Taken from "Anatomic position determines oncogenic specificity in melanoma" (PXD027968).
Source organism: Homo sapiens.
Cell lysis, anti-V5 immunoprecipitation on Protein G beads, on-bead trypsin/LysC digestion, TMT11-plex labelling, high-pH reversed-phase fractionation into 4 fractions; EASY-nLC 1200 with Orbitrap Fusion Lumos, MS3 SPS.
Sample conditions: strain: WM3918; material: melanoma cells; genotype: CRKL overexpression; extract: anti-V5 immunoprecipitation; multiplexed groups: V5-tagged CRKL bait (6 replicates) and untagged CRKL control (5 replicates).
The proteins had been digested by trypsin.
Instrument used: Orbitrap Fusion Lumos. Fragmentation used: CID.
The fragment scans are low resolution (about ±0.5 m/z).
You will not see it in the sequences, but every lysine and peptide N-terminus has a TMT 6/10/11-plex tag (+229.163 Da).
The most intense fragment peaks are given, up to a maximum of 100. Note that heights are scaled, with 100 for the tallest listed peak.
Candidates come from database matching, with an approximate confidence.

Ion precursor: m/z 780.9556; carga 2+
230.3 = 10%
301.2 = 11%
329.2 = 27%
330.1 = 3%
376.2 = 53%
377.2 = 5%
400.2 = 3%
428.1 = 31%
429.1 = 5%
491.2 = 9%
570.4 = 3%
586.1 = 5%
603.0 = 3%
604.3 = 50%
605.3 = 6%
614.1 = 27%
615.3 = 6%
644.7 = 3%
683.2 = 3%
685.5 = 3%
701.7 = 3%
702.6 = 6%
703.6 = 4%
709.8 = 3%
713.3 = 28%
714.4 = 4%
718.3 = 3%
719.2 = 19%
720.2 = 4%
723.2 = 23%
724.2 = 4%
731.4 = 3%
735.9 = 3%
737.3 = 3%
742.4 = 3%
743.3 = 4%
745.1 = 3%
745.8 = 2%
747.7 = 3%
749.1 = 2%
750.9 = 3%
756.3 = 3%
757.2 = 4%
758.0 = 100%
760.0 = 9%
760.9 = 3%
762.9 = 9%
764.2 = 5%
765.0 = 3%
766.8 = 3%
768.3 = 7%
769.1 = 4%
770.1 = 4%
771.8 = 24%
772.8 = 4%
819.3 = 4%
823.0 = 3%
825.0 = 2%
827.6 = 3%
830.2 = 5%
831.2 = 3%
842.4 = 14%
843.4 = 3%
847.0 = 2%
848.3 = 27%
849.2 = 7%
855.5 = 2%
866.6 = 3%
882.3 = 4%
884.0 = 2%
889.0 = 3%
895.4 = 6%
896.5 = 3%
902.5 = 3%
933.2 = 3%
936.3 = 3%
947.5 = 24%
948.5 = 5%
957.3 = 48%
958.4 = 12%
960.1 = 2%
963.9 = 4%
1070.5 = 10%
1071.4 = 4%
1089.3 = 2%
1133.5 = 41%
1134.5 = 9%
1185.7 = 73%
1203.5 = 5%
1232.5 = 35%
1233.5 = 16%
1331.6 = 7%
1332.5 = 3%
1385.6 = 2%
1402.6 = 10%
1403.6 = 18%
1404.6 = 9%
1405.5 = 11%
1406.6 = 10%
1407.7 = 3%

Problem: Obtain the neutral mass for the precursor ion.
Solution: A neutral mass of 1559.897 Da follows from (m/z − 1.00728) × 2.

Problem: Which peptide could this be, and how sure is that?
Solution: VVWVEDLDK [almost certain]

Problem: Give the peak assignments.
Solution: 376.2 = y1 +K | 491.2 = y2 +D | 604.3 = y3 +L | 719.2 = y4 +D | 848.3 = y5 +E | 947.5 = y6 +V | 1133.5 = y7 +W | 1232.5 = y8 +V | 329.2 = b1 +V | 428.1 = b2 +V | 614.1 = b3 +W | 713.3 = b4 +V | 842.4 = b5 +E | 957.3 = b6 +D | 1070.5 = b7 +L | 1185.7 = b8 +D | 830.2 = y5-H2O | 301.2 = a1 | 400.2 = a2 | 771.8 = p-H2O++ | 377.2 = y1 iso1 | 429.1 = b2 iso1 | 605.3 = y3 iso1 | 615.3 = b3 iso1 | 714.4 = b4 iso1 | 720.2 = y4 iso1 | 843.4 = b5 iso1 | 849.2 = y5 iso1 | 948.5 = y6 iso1 | 958.4 = b6 iso1 | 1071.4 = b7 iso1 | 1134.5 = y7 iso1 | 1233.5 = y8 iso1

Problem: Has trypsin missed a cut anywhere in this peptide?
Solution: Zero missed sites.